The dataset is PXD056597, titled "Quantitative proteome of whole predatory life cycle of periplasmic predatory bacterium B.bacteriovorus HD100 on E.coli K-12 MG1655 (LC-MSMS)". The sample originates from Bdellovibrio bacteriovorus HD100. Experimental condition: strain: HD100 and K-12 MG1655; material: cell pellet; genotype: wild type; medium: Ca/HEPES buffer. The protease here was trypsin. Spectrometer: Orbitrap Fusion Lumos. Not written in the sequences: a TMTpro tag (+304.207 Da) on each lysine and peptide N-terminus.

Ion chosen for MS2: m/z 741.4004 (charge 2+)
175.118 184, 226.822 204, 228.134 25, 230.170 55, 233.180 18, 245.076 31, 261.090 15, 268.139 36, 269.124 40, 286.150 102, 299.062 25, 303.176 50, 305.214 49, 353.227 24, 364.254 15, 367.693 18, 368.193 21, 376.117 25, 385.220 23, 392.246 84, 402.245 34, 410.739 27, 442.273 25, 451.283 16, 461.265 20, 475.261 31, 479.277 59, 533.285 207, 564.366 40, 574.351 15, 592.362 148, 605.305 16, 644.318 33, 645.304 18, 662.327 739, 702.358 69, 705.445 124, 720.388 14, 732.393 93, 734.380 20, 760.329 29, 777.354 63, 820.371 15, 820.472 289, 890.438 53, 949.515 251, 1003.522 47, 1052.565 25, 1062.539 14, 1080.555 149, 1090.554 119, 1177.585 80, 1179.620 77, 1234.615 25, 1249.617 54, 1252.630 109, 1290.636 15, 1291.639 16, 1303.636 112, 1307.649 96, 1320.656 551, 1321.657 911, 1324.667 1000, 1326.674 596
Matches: {"SSLIDEMVQR": "99%"}
PTMs: only the fixed ones; Theoretical neutral mass: 1480.7880 Da; Error: -1.2 ppm; Share of listed intensity explained: 44%; Bonds covered: 9 of 9; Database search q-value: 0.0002; Species: Bdellovibrio bacteriovorus; Neutral mass: 1480.786 Da
Peak annotations: y(5) at 662.327; b(5) at 820.472; b(6) at 949.515; y(4) at 533.285; y(1) at 175.118; b(7) at 1080.555; b(3) at 592.362; b(4) at 705.445; y(9) at 1090.554; y(2)-NH3 at 286.150; p-H2O^2+ at 732.393; b(1) at 392.246; b(8) at 1179.620; y(6) at 777.354; b(2) at 479.277; y(7) at 890.438; y(2) at 303.176; tag ion at 305.214; y(8) at 1003.522; a(3) at 564.366; y(3) at 402.245; y(5)-H2O at 644.318; int DE at 245.076; y(6)-NH3 at 760.329; int DEM at 376.117; a(7) at 1052.565; int VQ at 228.134; y(3)-NH3 at 385.220; b(2)-H2O at 461.265; y(5)-NH3 at 645.304; a(2) at 451.283; a(1) at 364.254; int EM at 261.090; b(3)-H2O at 574.351; b(7)-H2O at 1062.539